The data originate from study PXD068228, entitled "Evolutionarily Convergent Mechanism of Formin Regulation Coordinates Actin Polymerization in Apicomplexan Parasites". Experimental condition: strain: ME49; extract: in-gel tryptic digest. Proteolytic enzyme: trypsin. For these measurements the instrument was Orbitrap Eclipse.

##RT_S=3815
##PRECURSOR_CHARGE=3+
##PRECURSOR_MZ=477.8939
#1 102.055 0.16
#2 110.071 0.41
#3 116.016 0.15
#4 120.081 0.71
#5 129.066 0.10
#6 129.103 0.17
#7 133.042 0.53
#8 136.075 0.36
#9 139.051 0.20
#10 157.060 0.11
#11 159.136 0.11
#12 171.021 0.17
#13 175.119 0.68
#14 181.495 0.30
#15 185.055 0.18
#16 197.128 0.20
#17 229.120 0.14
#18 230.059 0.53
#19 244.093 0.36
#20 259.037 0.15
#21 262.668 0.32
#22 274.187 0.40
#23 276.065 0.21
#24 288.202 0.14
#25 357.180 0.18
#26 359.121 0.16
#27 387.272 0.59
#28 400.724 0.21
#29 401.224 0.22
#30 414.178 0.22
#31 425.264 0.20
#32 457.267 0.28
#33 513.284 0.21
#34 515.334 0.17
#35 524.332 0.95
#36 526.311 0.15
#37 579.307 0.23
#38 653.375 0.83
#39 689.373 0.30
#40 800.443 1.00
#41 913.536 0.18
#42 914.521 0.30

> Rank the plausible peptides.
C(+57.02)DGGELFEHIVR
Chance of being right: 0.99

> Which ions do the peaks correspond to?
m/z 102.055: Imm-E
m/z 110.071: Imm-H
m/z 120.081: Imm-F
m/z 133.042: a1
m/z 175.119: y1
m/z 244.093: int. GGE
m/z 262.668: y4++
m/z 274.187: y2
m/z 276.065: b2
m/z 357.180: int. GGEL
m/z 359.121: int. DGGE
m/z 387.272: y3
m/z 400.724: y6++
m/z 414.178: int. FEH
m/z 457.267: y7++
m/z 524.332: y4
m/z 653.375: y5
m/z 800.443: y6

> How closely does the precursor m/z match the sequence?
The m/z should be 477.8944 in theory, so the error is -1.0 ppm.